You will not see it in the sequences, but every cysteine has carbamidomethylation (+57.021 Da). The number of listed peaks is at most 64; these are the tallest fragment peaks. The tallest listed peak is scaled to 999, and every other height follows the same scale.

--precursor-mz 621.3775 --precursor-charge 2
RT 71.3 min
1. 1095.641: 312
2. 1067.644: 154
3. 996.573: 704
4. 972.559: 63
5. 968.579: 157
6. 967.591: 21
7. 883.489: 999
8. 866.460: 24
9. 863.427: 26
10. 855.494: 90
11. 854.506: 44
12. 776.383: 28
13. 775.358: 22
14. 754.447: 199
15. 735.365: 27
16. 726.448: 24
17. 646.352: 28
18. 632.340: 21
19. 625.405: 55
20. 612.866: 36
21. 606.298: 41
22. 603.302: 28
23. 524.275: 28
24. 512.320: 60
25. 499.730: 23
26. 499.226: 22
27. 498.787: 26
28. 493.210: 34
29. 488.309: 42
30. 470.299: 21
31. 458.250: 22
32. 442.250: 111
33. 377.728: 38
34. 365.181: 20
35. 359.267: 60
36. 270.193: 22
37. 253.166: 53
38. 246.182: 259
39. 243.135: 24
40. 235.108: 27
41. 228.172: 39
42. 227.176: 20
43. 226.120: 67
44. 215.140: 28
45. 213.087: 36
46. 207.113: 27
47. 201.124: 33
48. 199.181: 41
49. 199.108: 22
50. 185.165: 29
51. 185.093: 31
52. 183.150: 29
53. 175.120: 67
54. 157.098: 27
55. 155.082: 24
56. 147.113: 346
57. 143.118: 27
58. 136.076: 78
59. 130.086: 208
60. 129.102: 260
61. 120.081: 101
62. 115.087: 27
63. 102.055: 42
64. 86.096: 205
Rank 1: IRLELEEIVK (confidence 99%)
Modifications: none | Calculated monoisotopic mass: 1240.7391 Da | Mass error: +1.1 ppm | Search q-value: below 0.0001 | Protein's organism: Pisum sativum | Measured neutral mass: 1240.740 Da
Fragment ions: 86.10 -> Imm-L/I; 102.06 -> Imm-E; 129.10 -> y1-H2O; 130.09 -> y1-NH3; 147.11 -> y1; 215.14 -> internal LE-CO; 228.17 -> y2-H2O; 243.14 -> internal LE; 246.18 -> y2; 253.17 -> b2-NH3; 270.19 -> b2; 359.27 -> y3; 377.73 -> b6 2+; 442.25 -> b7 2+; 470.30 -> y4-H2O; 488.31 -> y4; 498.79 -> b8 2+; 512.32 -> b4; 612.87 -> prec-NH3 2+; 625.41 -> b5; 726.45 -> a6; 754.45 -> b6; 855.49 -> a7; 866.46 -> b7-NH3; 883.49 -> b7; 968.58 -> a8; 972.56 -> y8; 996.57 -> b8; 1067.64 -> a9; 1095.64 -> b9

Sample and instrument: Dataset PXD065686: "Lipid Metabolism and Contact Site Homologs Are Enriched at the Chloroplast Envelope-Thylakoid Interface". Sample organism: Lathyrus oleraceus. Experimental condition: material: chloroplast membrane fraction; extract: sucrose gradient membrane fraction, in-gel tryptic digest. Cleaved with trypsin. The spectra were recorded on Orbitrap Eclipse.